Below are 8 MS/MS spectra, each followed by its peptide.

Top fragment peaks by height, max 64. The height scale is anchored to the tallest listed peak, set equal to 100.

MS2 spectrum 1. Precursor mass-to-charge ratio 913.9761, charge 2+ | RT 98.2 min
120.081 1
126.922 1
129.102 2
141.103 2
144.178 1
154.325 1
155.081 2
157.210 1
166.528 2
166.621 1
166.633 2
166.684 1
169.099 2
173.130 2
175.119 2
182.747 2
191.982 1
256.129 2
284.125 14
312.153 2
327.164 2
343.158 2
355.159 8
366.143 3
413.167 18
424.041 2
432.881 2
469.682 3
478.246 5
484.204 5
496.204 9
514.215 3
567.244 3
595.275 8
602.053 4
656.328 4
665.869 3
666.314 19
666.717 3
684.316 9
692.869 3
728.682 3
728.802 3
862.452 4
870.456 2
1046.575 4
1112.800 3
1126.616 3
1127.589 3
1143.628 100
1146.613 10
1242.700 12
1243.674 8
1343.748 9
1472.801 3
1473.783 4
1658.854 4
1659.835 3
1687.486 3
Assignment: APGEQ[+0.9840]TVPALNLQNAFR 0.99
Calculated monoisotopic mass: 1825.9323 Da; Observed mass: 1825.938 Da; Order taken from the database: A1-P2, G3-E4, A9-L10, N11-F16
Assignments:
120.081 F immonium
141.103 a(2)
155.081 PG internal
169.099 b(2)
175.119 y(1)
284.125 PGE internal
327.164 a(4)
355.159 b(4)
413.167 PGEQ[+0.9840] internal
484.204 b(5)
514.215 PGEQ[+0.9840]T internal
567.244 b(6)-H2O
656.328 a(7)
666.314 b(7)-H2O
684.316 b(7)
862.452 y(7)
1046.575 y(9)
1126.616 y(10)-NH3
1143.628 y(10)
1242.700 y(11)
1343.748 y(12)
1472.801 y(13)
1658.854 y(15)

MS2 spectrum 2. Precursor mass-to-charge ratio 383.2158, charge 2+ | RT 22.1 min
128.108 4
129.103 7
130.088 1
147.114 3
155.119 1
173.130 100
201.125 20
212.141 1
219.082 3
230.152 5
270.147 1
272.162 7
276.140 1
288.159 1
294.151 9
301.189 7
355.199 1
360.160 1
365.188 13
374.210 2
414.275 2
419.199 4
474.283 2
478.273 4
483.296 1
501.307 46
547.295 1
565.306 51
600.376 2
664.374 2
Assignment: TVSLAM[+15.9949]K 0.99
Calculated monoisotopic mass: 764.4102 Da; Observed mass: 764.417 Da; Order taken from the database: none
Assignments:
129.103 y(1)-H2O
130.088 y(1)-NH3
147.114 y(1)
173.130 a(2)
201.125 b(2)
219.082 AM[+15.9949] internal
230.152 y(2)-CH4SO
270.147 b(3)-H2O
272.162 SLA internal
276.140 y(2)-H2O
288.159 b(3)
294.151 y(2)
301.189 y(3)-CH4SO
365.188 y(3)
374.210 precursor-H2O^2
414.275 y(4)-CH4SO
419.199 SLAM[+15.9949] internal
478.273 y(4)
501.307 y(5)-CH4SO
547.295 y(5)-H2O
565.306 y(5)
600.376 y(6)-CH4SO
664.374 y(6)

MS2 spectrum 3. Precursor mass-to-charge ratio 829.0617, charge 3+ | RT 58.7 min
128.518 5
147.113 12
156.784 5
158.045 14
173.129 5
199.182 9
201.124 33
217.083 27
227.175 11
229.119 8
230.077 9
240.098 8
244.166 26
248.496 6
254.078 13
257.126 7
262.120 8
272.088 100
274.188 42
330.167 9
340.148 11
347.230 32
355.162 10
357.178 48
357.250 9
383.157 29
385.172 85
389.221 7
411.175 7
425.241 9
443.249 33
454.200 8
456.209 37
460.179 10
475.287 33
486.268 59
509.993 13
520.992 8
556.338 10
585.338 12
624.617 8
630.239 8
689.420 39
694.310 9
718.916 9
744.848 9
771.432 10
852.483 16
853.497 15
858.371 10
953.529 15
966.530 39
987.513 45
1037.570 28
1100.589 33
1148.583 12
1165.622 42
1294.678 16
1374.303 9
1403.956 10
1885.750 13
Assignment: [+42.0106]-DNLAQQSFNMEQANYTIQSLK 0.99
Calculated monoisotopic mass: 2484.1591 Da; Observed mass: 2484.163 Da; Order taken from the database: Q5-E11, T16-I17, S19-L20
Assignments:
147.113 y(1)
158.045 b(1)
173.129 SL-CO internal
201.124 SL internal
254.078 b(2)-H2O
257.126 QQ internal
262.120 FN internal
272.088 b(2)
347.230 y(3)
357.178 a(3)
385.172 b(3)
456.209 b(4)
475.287 y(4)
689.420 y(6)
694.310 b(6)-H2O
852.483 y(7)
966.530 y(8)
1037.570 y(9)
1165.622 y(10)

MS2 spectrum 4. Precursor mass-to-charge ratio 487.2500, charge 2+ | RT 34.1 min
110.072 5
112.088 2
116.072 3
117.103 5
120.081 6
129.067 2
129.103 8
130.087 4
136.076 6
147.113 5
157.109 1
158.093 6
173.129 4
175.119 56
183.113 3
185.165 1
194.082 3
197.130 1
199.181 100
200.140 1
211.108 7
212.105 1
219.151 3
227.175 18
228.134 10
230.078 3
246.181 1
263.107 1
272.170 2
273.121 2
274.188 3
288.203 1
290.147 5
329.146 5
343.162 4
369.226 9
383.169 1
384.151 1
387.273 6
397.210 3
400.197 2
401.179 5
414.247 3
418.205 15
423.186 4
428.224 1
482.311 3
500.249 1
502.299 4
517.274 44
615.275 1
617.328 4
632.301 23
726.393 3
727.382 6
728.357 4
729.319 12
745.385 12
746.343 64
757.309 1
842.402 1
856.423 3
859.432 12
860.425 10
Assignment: ILNDVQDR at M+1 0.90
Calculated monoisotopic mass: 971.5036 Da; Observed mass: 972.485 Da (M+1 peak); Order taken from the database: none
Assignments:
112.088 R-NH3 immonium
157.109 y(1)-H2O
158.093 y(1)-NH3
175.119 y(1)
199.181 a(2)
200.140 LN-CO internal
227.175 b(2)
228.134 LN internal
230.078 ND internal
273.121 y(2)-NH3
290.147 y(2)
329.146 NDV internal
343.162 LND internal
400.197 y(3)-H2O
401.179 y(3)-NH3
418.205 y(3)
500.249 y(4)-NH3
517.274 y(4)
615.275 y(5)-NH3
632.301 y(5)
729.319 y(6)-NH3
746.343 y(6)
842.402 y(7)-NH3
859.432 y(7)

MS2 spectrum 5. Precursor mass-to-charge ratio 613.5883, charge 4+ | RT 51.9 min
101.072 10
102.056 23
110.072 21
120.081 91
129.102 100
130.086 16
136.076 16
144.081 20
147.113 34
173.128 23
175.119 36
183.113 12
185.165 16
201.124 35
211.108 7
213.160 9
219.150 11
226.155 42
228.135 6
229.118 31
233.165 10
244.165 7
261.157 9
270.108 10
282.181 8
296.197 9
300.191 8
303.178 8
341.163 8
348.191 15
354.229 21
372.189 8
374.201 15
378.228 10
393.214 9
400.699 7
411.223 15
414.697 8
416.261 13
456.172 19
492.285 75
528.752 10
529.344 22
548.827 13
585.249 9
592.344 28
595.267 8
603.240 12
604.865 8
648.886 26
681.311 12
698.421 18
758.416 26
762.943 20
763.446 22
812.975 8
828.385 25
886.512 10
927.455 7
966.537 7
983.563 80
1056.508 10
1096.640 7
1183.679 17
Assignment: PKPGDGEFVEVISLPKNDLLQR 0.99
Calculated monoisotopic mass: 2450.3169 Da; Observed mass: 2450.324 Da; Order taken from the database: P1-K2, P3-E7, N17-D18
Assignments:
101.072 Q immonium
102.056 E immonium
120.081 F immonium
173.128 IS-CO internal
175.119 y(1)
183.113 IS-H2O internal
185.165 VI-CO internal
201.124 IS internal
211.108 VE-H2O internal
213.160 VI internal
226.155 b(2)
229.118 VE internal
270.108 PGD internal
282.181 VIS-H2O internal
300.191 VIS internal
303.178 y(2)
341.163 b(7)^2
414.697 b(8)^2
416.261 y(3)
456.172 PGDGE internal
492.285 y(8)^2
528.752 b(10)^2
529.344 y(4)
548.827 y(9)^2
592.344 y(10)^2
603.240 PGDGEF internal
648.886 y(11)^2
698.421 y(12)^2
758.416 y(6)
762.943 y(13)^2
763.446 y(13)^2 13C
828.385 b(8)
886.512 y(7)
927.455 b(9)
966.537 y(8)-NH3
983.563 y(8)
1056.508 b(10)
1096.640 y(9)
1183.679 y(10)

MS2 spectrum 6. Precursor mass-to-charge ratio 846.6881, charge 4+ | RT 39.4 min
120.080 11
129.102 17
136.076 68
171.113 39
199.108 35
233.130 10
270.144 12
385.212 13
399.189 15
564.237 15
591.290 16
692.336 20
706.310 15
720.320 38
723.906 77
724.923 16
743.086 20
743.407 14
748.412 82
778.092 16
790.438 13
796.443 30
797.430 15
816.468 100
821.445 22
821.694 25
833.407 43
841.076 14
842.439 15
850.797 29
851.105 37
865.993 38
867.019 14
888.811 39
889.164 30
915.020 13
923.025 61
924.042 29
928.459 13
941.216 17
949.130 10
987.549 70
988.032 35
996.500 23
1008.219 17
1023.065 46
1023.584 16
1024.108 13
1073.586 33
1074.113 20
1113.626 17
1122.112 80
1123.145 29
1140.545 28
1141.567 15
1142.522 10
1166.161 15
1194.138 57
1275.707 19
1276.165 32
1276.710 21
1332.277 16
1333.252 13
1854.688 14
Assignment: TPYSDGVLYGSPTAENVGKPTIIEITAYNRR at M+1 0.90
Calculated monoisotopic mass: 3381.7205 Da; Observed mass: 3382.723 Da (M+1 peak); Order taken from the database: T1-P2, Y3-D5, G6-V7, G10-S11, G18-K19, P20-R31
Assignments:
136.076 Y immonium
171.113 a(2)
199.108 b(2)
270.144 PTA internal
385.212 DGVL internal
399.189 PTAE internal
564.237 b(5)
720.320 b(7)
723.906 y(12)^2
748.412 y(20)^3
816.468 y(14)^2
833.407 b(8)
865.993 y(15)^2
923.025 y(16)^2
987.549 y(17)^2
1023.065 y(18)^2
1073.586 y(19)^2
1122.112 y(20)^2
1194.138 y(22)^2

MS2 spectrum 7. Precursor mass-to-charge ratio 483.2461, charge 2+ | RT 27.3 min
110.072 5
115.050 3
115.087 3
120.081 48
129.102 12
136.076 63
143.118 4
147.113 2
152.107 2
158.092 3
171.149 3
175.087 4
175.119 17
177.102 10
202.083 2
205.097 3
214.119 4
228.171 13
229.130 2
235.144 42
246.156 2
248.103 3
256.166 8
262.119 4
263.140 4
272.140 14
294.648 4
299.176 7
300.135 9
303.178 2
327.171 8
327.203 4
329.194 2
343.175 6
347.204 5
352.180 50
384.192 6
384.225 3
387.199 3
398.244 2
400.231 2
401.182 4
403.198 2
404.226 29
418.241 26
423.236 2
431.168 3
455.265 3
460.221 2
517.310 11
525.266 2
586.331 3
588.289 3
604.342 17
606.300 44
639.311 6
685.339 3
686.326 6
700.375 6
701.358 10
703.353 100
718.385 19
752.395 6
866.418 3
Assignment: [+43.0058]-GFNSVATAR 0.99
Calculated monoisotopic mass: 964.4726 Da; Observed mass: 964.478 Da; Order taken from the database: G1-F2
Assignments:
120.081 F immonium
158.092 y(1)-NH3
175.119 y(1)
229.130 y(2)-NH3
246.156 y(2)
248.103 b(2)
329.194 y(3)-H2O
347.204 y(3)
400.231 y(4)-H2O
418.241 y(4)
431.168 b(4)-H2O
517.310 y(5)
586.331 y(6)-H2O
604.342 y(6)
700.375 y(7)-H2O
701.358 y(7)-NH3
718.385 y(7)

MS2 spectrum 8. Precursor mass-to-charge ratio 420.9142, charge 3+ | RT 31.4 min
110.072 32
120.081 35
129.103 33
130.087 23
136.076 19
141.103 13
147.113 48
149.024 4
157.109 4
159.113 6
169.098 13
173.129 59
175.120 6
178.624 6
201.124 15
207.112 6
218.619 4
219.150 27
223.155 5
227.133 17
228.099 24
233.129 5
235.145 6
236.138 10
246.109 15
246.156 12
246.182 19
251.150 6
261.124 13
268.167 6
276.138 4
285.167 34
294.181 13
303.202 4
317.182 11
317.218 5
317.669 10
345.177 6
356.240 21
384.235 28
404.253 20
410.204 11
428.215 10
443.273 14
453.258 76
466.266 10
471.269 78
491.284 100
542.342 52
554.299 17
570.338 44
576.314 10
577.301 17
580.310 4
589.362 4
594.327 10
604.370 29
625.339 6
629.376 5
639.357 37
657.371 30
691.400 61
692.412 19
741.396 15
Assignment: RQVSVSISSAVK 0.99
Calculated monoisotopic mass: 1259.7197 Da; Observed mass: 1259.721 Da; Order taken from the database: R1-Q2
Assignments:
129.103 y(1)-H2O
130.087 y(1)-NH3
147.113 y(1)
159.113 y(3)^2
173.129 SI-CO internal
201.124 SI internal
227.133 b(4)-H2O^2
228.099 SSA-H2O internal
236.138 b(4)^2
246.109 SSA internal
246.182 y(2)
285.167 b(2)
317.218 y(3)
345.177 SSAV internal
356.240 a(3)
384.235 b(3)
404.253 y(4)
443.273 a(4)
453.258 b(4)-H2O
471.269 b(4)
491.284 y(5)
542.342 a(5)
570.338 b(5)
604.370 y(6)
629.376 a(6)
639.357 b(6)-H2O
657.371 b(6)
691.400 y(7)

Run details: Organism(s): Homo sapiens. The sample was digested using trypsin. Acquired with HCD fragmentation.